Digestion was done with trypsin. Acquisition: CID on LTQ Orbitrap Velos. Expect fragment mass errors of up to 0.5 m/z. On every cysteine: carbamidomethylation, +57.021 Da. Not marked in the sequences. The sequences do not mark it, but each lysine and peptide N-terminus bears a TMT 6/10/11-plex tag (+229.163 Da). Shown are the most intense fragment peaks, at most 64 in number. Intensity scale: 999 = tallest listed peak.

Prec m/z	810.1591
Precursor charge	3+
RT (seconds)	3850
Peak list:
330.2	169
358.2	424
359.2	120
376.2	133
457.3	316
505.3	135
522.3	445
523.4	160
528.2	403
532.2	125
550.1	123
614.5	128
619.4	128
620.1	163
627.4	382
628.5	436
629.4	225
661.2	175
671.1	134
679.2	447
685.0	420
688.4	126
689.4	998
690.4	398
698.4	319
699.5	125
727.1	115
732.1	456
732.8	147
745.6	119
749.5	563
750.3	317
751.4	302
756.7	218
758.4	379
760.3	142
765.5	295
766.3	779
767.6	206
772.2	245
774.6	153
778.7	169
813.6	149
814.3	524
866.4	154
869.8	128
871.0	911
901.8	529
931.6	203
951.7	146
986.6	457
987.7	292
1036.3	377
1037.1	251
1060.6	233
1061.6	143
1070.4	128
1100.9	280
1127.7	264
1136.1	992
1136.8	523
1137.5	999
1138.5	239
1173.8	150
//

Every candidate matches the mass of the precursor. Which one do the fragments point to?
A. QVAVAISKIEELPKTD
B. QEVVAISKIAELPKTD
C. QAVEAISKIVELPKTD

Candidate A: QVAVAISKIEELPKTD. b and y ions with a match: 19 for A, 10 for B and 10 for C.

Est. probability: 99%
Annotation:
- y4+, 689.4
- b12++, 871.0
- y9++, 766.3
- b10++, 749.5
- y12++, 901.8
- b11++, 814.3
- y14++, 986.6
- b14+++, 732.1
- b8++, 628.5
- b1+, 358.2
- b9++, 685.0
- b3+, 528.2
- y4+ iso1, 690.4
- b4+, 627.4
- y15++, 1036.3
- b5+, 698.4
- b2+, 457.3
- y7+, 1060.6
- y6+, 931.6
- a1+, 330.2
- y8+, 1173.8
- y7+ iso1, 1061.6
- b8-H2O++, 619.4
- b5+ iso1, 699.5
- b1+ iso1, 359.2